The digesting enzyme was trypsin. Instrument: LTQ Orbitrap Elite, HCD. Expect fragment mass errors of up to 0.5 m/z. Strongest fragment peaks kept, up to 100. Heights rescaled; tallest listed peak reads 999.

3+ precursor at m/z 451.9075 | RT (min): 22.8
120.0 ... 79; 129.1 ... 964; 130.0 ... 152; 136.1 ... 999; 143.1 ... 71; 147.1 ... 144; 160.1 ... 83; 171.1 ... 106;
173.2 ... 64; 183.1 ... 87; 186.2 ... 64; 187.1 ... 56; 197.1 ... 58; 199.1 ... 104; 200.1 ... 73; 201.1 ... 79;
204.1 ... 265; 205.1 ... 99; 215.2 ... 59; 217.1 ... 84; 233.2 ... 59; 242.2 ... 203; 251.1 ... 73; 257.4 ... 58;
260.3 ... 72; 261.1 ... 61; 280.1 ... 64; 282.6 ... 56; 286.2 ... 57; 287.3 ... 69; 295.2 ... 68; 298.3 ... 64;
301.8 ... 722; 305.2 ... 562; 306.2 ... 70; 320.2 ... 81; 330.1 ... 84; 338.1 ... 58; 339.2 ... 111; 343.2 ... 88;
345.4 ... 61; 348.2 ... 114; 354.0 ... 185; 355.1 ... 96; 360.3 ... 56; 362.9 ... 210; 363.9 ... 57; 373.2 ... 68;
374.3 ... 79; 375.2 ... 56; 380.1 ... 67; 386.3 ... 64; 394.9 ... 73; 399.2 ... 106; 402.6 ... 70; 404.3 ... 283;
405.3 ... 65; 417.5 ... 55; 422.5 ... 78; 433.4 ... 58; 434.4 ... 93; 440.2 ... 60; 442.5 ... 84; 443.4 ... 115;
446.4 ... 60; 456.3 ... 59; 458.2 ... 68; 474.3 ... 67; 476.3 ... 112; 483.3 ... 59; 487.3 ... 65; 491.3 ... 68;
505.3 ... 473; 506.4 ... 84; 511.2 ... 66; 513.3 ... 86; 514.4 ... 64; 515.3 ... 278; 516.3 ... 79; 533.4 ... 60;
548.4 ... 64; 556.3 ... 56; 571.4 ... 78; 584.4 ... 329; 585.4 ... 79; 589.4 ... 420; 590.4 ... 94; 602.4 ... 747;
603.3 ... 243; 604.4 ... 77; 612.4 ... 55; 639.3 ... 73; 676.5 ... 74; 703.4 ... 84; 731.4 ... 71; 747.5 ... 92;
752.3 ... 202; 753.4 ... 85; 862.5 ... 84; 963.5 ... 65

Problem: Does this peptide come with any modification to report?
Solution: No, nothing to report.

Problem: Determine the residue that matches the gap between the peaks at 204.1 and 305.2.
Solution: The gap equals 101.1 and corresponds to threonine (T), which has a residue mass of 101.0.

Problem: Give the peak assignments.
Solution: 147.1: y1 +K, 204.1: y2 +G, 305.2: y3 +T, 404.3: y4 +V, 505.3: y5 +T, 602.4: y6 +P, 301.8: y6++, 491.3: y9++ +TDY, 242.2: b2 +LK, 373.2: b3 +M, 474.3: b4 +T, 589.4: b5 +D, 752.3: b6 +Y, 129.1: y1-H2O, 186.2: y2-H2O, 386.3: y4-H2O, 487.3: y5-H2O, 747.5: y7-H2O, 862.5: y8-H2O, 456.3: b4-H2O, 571.4: b5-H2O, 345.4: a3, 136.1: Y immonium, 405.3: y4 iso1, 506.4: y5 iso1, 590.4: b5 iso1, 603.3: y6 iso1, 753.4: b6 iso1

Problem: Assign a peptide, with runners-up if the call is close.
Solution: LKMTDYPTVTGK - very strong